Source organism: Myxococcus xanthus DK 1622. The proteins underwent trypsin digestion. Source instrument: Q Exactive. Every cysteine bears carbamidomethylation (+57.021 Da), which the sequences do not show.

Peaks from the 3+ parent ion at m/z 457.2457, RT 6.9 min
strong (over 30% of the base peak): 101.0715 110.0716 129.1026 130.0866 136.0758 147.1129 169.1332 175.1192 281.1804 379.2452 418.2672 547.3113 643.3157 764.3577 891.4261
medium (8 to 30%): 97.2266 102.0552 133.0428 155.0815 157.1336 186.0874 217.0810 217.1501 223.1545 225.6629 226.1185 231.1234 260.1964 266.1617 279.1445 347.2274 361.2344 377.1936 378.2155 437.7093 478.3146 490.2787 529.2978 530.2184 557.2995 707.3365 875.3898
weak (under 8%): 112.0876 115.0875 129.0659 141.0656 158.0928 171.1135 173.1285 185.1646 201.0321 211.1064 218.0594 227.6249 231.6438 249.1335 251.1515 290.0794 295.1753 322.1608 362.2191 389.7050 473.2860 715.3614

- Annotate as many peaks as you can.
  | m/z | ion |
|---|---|
| 147.1129 | y1 +K |
| 260.1964 | y2 +L |
| 347.2274 | y3 +S |
| 418.2672 | y4 +A |
| 547.3113 | y5 +E |
| 707.3365 | y6 +C |
| 764.3577 | y7 +G |
| 266.1617 | b2 +KH |
| 379.2452 | b3 +I |
| 478.3146 | b4 +V |
| 129.1026 | y1-18 |
| 130.0866 | y1-17 |
| 529.2978 | y5-18 |
| 875.3898 | y8-17 |
| 437.7093 | y8-18^2+ |
| 249.1335 | b2-17 |
| 361.2344 | b3-18 |
| 362.2191 | b3-17 |
| 295.1753 | b5-17^2+ |
| 101.0715 | imm. Q |
| 102.0552 | imm. E |
| 110.0716 | imm. H |
| 133.0428 | imm. C(cam) |

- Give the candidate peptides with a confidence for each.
  KHIVQGCEASLK, very high